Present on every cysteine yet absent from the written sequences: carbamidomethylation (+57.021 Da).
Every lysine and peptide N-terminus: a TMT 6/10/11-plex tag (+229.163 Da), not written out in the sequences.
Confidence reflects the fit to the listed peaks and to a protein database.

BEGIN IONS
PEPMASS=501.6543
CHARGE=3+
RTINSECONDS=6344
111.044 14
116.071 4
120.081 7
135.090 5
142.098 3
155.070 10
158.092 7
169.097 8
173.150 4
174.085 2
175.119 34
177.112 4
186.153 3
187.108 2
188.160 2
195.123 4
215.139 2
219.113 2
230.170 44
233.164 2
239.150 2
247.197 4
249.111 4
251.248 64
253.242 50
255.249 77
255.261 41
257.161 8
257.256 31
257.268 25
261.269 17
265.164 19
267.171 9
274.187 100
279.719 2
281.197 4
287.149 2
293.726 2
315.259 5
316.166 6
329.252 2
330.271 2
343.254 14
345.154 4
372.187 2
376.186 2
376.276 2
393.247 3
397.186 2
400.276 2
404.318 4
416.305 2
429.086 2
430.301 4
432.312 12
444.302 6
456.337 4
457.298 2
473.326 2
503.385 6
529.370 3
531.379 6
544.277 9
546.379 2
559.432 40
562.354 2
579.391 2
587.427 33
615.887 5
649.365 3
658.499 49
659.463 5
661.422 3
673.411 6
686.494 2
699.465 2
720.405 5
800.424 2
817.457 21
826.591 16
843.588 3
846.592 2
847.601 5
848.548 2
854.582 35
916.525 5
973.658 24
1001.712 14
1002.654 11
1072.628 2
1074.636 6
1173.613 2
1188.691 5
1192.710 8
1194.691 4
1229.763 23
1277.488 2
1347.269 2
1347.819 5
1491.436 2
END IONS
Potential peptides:
  KVPAFLDVR: 99%
Mods: only the fixed ones
Molecular formula: C65[13C]8H121N15[15N]2O16
Theoretical neutral mass: 1501.9386 Da
Precursor mass error: +1.6 ppm
Matched intensity: 42%
Bonds covered: 6 of 8
Observed mass: 1501.941 Da
Fragment matches:
m/z 120.08: immonium F
m/z 158.09: y1-17
m/z 175.12: y1
m/z 230.17: tag ion
m/z 257.16: y2-17
m/z 274.19: y2
m/z 316.17: internal PAF
m/z 372.19: y3-17
m/z 376.19: internal FLD
m/z 544.28: internal PAFLD
m/z 559.43: a1
m/z 587.43: b1
m/z 649.37: y5
m/z 658.50: a2
m/z 686.49: b2
m/z 720.41: y6
m/z 800.42: y7-17
m/z 817.46: y7
m/z 826.59: a4
m/z 854.58: b4
m/z 916.53: y8
m/z 1229.76: b7

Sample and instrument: The sample under study is from Cyprinodon variegatus. The study asks how the synthetic estrogen ethinyl estradiol changes the liver proteome of adult male sheepshead minnow. Fish were exposed to 100 ng/L ethinyl estradiol or a DMSO solvent control for 7 days. Five pools per treatment, each of three fish, were labelled in one TMT10-plex set and split into 8 fractions. Sample details: run type: fraction series; material: liver; sex: male; TMT mix: 5 ethinyl estradiol 100 ng/L pools and 5 solvent control (DMSO) pools; time: 7 days exposure. Cleavage enzyme: trypsin. For these measurements the instrument was LTQ Orbitrap Elite.